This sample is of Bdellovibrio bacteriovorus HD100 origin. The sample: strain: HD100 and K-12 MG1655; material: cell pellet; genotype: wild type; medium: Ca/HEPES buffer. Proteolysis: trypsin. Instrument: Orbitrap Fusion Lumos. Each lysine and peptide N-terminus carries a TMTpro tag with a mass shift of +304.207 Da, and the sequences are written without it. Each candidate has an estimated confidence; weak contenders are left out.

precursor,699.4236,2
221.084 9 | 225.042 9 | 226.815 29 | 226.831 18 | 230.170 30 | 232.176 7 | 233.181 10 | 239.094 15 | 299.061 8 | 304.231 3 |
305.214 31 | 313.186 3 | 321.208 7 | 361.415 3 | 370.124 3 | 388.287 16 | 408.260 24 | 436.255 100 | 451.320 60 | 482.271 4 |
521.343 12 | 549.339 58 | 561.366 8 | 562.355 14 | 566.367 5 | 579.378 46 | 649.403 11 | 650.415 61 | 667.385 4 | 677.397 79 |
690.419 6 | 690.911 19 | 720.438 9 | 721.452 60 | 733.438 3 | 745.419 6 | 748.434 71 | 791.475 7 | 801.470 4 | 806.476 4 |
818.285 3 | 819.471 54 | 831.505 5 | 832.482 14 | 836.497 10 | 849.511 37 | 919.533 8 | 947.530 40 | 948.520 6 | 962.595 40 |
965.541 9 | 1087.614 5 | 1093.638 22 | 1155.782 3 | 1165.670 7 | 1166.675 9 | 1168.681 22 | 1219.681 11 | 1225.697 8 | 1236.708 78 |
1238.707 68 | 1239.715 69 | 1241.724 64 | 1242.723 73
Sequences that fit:
1) MLQAAQK: 99%
Modifications: only the fixed ones
Chemical formula: C49[13C]14H110N12[15N]4O16S
Precursor error: -2.2 ppm
Matched intensity: 57%
Bond coverage: 6 of 6
Protein: Imidazolonepropionase (hutI, Q6MJP9)
Species: Bdellovibrio bacteriovorus
Measured neutral mass: 1396.833 Da
Stretches of unproven order: none
Fragment annotation: 305.214 (whole tag); 313.186 (int LQA); 408.260 (a1); 436.255 (b1); 451.320 (y1); 521.343 (a2); 549.339 (b2); 561.366 (y2-H2O); 562.355 (y2-NH3); 579.378 (y2); 649.403 (a3); 650.415 (y3); 677.397 (b3); 690.419 (parent-H2O 2+); 690.911 (parent-NH3 2+); 720.438 (a4); 721.452 (y4); 748.434 (b4); 791.475 (a5); 819.471 (b5); 832.482 (y5-NH3); 849.511 (y5); 919.533 (a6); 947.530 (b6); 962.595 (y6)